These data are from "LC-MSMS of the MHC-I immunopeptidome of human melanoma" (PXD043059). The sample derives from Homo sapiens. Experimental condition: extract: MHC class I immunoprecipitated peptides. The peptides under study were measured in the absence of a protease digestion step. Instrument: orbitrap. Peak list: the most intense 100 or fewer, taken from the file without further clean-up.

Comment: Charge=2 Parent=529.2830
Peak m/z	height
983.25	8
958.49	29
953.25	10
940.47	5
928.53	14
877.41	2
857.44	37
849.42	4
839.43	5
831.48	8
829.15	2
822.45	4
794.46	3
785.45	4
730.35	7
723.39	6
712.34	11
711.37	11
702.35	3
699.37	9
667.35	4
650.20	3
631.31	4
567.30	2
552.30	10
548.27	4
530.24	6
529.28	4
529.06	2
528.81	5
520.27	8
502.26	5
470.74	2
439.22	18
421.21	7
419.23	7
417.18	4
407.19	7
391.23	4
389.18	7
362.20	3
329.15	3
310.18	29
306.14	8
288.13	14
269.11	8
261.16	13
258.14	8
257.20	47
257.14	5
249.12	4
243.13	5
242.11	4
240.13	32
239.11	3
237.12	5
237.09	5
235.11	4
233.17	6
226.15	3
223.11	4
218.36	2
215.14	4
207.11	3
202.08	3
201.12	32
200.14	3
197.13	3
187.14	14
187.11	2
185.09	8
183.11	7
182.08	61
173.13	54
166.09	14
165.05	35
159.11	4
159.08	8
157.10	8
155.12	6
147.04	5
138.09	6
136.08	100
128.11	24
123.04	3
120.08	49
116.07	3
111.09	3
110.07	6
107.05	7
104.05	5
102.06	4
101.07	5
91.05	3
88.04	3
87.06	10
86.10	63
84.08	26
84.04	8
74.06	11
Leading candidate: VTGTFIEKY
Confidence: 0.99
Could also be: nothing close
Calculated mass: 1056.5492 Da
Mass error: +2.2 ppm
Matched intensity: 61%
Ion assignments: y1 = 182.08 | y2 = 310.18 | y3 = 439.22 | y4 = 552.30 | y5 = 699.37 | y7 = 857.44 | y8 = 958.49 | b2 = 201.12 | b3 = 258.14 | y3-18 = 421.21 | y7-18 = 839.43 | y8-18^2 = 470.74 | b2-18 = 183.11 | b3-18 = 240.13 | a2 = 173.13 | precursor-18^2 = 520.27 | precursor^2 = 529.28 | internal TG = 159.08 | internal IE-28 = 215.14 | internal FI-28 = 233.17 | internal IE = 243.13 | internal TF = 249.12 | internal FI = 261.16 | internal GTF-18 = 288.13 | internal GTF = 306.14 | internal TGTF = 407.19 | internal GTFI = 419.23 | immonium T = 74.06 | immonium E-18 = 84.04 | immonium K-17 = 84.08 | immonium L/I = 86.10 | immonium E = 102.06 | immonium F = 120.08 | immonium Y = 136.08